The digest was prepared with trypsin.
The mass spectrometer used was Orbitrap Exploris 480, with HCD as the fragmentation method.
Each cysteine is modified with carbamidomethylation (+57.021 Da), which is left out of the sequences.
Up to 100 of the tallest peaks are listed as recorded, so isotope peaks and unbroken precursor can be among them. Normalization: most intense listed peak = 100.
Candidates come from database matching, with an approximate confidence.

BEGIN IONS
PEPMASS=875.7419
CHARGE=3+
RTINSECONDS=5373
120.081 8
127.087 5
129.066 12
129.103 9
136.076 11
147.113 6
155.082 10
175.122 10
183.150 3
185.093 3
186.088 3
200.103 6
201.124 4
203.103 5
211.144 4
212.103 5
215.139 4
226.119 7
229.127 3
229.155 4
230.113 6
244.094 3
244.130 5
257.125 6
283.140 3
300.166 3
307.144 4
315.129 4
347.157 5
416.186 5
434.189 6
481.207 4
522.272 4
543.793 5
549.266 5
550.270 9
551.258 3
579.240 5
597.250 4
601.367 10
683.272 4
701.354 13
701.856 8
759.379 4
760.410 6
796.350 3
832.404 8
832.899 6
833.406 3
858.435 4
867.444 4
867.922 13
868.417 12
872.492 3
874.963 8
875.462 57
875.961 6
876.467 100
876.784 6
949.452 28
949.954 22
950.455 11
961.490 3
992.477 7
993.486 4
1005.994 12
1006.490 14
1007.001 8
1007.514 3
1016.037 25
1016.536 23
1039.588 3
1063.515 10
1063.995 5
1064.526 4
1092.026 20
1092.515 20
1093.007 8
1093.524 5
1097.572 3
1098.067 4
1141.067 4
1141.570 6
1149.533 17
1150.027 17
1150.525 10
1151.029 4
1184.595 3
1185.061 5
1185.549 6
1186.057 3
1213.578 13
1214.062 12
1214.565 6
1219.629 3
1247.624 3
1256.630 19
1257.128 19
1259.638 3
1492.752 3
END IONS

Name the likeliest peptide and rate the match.
GAAGADGDIYAFDAEDVDRDLIAER (secure)

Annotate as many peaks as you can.
- 120.081: F immonium
- 129.066: b2
- 136.076: Y immonium
- 175.122: y1
- 200.103: b3
- 244.094: internal GAD
- 257.125: b4
- 315.129: internal AGAD
- 543.793: y9²⁺
- 601.367: y5
- 701.354: y12²⁺
- 701.856: y12²⁺+i
- 832.404: y14²⁺
- 832.899: y14²⁺+i
- 833.406: y14²⁺+2i
- 867.922: y15²⁺
- 868.417: y15²⁺+i
- 872.492: y7
- 949.452: y16²⁺
- 949.954: y16²⁺+i
- 950.455: y16²⁺+2i
- 1005.994: y17²⁺
- 1006.490: y17²⁺+i
- 1063.515: y18²⁺
- 1092.026: y19²⁺
- 1149.533: y20²⁺
- 1150.027: y20²⁺+i
- 1150.525: y20²⁺+2i
- 1151.029: y20²⁺+3i
- 1184.595: y10-NH3
- 1185.061: y21²⁺
- 1213.578: y22²⁺